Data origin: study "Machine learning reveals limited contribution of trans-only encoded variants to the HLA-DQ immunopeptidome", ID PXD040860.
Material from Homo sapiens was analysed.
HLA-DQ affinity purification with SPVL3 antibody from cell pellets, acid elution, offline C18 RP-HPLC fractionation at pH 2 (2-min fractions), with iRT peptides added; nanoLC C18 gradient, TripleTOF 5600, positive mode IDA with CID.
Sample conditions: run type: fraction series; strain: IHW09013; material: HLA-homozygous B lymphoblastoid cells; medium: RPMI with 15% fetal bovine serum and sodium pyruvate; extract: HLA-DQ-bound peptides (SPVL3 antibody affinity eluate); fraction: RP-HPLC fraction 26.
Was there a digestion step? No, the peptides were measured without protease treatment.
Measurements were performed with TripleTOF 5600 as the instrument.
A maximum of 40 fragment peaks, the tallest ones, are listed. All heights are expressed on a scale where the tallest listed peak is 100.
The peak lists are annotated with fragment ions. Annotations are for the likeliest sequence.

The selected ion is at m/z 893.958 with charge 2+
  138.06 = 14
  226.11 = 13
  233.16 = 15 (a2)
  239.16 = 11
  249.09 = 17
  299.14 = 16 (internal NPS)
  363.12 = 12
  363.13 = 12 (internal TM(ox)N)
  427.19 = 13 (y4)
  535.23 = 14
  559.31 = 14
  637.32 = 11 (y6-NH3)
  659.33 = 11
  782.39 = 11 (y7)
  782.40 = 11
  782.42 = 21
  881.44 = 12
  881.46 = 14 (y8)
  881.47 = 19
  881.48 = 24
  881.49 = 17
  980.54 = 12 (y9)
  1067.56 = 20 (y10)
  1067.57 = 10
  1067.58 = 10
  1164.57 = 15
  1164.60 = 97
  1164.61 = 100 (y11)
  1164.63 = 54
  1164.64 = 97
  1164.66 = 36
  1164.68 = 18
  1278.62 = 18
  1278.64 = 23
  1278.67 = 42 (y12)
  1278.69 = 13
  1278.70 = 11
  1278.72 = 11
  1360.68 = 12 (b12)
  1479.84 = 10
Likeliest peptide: FITM(ox)NPSVVQRAFGGF, probability 0.90
Modifications: oxidation on M4; Explained intensity: 31%; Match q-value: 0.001; Protein match: CMP-N-acetylneuraminate-poly-alpha-2,8-sialyltransferase (ST8SIA4, Q92187); Organism: Homo sapiens; Precursor neutral mass: 1785.901 Da